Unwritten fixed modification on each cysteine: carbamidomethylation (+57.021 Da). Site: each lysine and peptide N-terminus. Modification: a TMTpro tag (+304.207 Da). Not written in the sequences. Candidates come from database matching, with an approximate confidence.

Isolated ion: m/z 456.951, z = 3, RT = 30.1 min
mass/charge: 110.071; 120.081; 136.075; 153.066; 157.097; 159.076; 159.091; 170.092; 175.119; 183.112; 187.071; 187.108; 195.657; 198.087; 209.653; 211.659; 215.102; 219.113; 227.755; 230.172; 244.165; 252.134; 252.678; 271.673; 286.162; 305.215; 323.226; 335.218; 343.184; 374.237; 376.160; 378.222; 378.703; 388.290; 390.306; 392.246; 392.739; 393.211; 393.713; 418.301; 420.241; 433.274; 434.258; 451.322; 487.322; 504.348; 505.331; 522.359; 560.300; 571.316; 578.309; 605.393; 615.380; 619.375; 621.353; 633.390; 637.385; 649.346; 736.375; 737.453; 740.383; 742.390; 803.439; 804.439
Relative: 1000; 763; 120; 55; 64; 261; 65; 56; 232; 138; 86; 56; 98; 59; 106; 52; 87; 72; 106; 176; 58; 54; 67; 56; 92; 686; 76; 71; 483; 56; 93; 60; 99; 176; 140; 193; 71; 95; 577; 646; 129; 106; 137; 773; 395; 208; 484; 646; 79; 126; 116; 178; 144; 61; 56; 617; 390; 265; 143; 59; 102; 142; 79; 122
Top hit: LSQVDAK
Assignment confidence: weak, 50%
Competing matches: ISQVDAK [weak, 50%]
Mass alone cannot separate the I and L versions.
Precursor neutral mass: 1367.831 Da
Peak labels, assuming the first: 305.215 -> whole tag, 390.306 -> a1, 418.301 -> b1, 451.322 -> y1, 487.322 -> b2-18, 504.348 -> y2-18, 505.331 -> b2, 522.359 -> y2, 605.393 -> a3, 615.380 -> b3-18, 619.375 -> y3-18, 633.390 -> b3, 637.385 -> y3

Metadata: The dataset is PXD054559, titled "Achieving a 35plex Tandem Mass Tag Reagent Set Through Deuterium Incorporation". This sample is of Homo sapiens origin. Sample details: material: cells. Protein cleavage by trypsin. Method used for fragmentation: HCD.